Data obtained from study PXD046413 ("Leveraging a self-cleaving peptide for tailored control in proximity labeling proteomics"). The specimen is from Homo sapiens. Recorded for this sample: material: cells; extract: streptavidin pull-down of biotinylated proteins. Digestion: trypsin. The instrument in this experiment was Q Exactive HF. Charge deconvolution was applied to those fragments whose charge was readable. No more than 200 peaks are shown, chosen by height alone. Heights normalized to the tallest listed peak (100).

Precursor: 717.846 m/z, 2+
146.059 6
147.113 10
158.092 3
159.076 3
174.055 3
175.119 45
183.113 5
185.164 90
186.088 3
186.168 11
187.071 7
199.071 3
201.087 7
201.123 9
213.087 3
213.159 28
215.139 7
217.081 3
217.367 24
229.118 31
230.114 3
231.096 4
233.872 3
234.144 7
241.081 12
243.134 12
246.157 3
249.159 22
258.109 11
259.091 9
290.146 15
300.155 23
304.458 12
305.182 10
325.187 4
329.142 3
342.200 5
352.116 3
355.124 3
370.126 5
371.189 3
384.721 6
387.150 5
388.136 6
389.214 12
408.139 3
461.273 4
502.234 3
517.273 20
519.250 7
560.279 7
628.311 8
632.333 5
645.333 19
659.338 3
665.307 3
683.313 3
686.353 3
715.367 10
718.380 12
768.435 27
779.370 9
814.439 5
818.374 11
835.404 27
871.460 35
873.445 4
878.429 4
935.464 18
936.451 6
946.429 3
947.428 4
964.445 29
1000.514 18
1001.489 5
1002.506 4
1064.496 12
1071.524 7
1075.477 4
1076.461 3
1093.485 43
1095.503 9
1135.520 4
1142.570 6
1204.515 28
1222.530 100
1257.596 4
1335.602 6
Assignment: VIEEEW(kyn)QQVDR [probable]
Modifications: oxidation to kynurenine on W6; Formula: C61H95N17O23; Theoretical neutral mass: 1433.6787 Da; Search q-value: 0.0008; Species: Homo sapiens
Ions assigned:
- 158.092: y1-NH3
- 175.119: y1
- 185.164: a2
- 186.168: a2 iso1
- 213.159: b2
- 215.139: internal-IE-CO
- 231.096: internal-EE-CO
- 241.081: internal-EE-H2O
- 243.134: internal-IE
- 259.091: internal-EE
- 290.146: y2
- 342.200: b3
- 370.126: internal-EEE-H2O
- 388.136: internal-EEE
- 389.214: y3
- 517.273: y4
- 628.311: y5-NH3
- 645.333: y5
- 818.374: y6-NH3
- 835.404: y6
- 946.429: y7-H2O
- 947.428: y7-NH3
- 964.445: y7
- 1075.477: y8-H2O
- 1076.461: y8-NH3
- 1093.485: y8
- 1204.515: y9-H2O
- 1222.530: y9
- 1335.602: y10